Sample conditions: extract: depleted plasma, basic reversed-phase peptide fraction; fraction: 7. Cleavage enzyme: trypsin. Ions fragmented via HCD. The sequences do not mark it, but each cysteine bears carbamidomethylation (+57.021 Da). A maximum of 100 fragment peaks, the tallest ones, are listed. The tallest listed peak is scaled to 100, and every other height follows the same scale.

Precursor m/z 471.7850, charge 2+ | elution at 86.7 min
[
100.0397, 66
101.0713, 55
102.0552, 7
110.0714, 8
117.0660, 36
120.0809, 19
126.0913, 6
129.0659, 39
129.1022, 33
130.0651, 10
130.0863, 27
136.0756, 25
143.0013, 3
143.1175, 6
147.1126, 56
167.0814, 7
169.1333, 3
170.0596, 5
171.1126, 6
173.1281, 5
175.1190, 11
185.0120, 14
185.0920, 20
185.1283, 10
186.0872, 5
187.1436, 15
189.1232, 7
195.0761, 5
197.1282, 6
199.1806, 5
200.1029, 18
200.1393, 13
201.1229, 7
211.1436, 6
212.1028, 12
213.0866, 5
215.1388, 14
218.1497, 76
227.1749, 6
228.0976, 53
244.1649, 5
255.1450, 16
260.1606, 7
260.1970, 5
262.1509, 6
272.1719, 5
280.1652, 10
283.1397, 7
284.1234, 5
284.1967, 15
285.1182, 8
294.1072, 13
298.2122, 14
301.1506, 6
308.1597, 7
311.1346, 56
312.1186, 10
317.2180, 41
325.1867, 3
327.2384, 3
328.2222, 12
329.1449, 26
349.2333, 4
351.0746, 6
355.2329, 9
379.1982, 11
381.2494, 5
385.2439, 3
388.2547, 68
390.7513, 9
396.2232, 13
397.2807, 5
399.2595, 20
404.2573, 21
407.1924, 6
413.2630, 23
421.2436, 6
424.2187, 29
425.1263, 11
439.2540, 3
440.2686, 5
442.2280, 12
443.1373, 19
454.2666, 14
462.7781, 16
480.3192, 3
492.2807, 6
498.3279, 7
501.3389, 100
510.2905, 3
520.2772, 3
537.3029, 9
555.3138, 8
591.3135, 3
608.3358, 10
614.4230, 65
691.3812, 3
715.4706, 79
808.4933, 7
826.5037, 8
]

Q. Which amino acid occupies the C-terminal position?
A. Lysine, written K.

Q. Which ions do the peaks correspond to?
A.
  100.04 b1
  101.07 immonium Q
  129.10 y1-18
  130.09 y1-17
  143.12 int(AV-28)
  147.11 y1
  171.11 int(AV)
  185.13 int(LA)
  187.14 int(TL-28)
  197.13 int(TL-18)
  199.18 int(LL-28)
  200.10 a2
  200.14 y2-18
  201.12 y2-17
  215.14 int(TL)
  218.15 y2
  227.17 int(LL)
  228.10 b2
  284.20 int(LAV)
  298.21 int(LLA)
  301.15 a3
  311.13 b3-18
  312.12 b3-17
  317.22 y3
  328.22 int(TLL)
  329.14 b3
  349.23 y7-18^2
  355.23 int(LAVA)
  388.25 y4
  397.28 int(LLAV)
  399.26 int(TLLA)
  413.26 y8-18^2
  424.22 b4-18
  442.23 b4
  462.78 prec-18^2
  501.34 y5
  537.30 b5-18
  555.31 b5
  608.34 b6-18
  614.42 y6
  715.47 y7
  826.50 y8-17

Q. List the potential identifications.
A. (+42.01)-GQTLLAVAK - 0.99

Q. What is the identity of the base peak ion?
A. Peak m/z 501.3389 -> y5: the last 5 residues (LAVAK), charge 1+.

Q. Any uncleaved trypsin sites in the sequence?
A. No missed cleavages.

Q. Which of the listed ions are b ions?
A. b1, b2, b3, b4 and b5.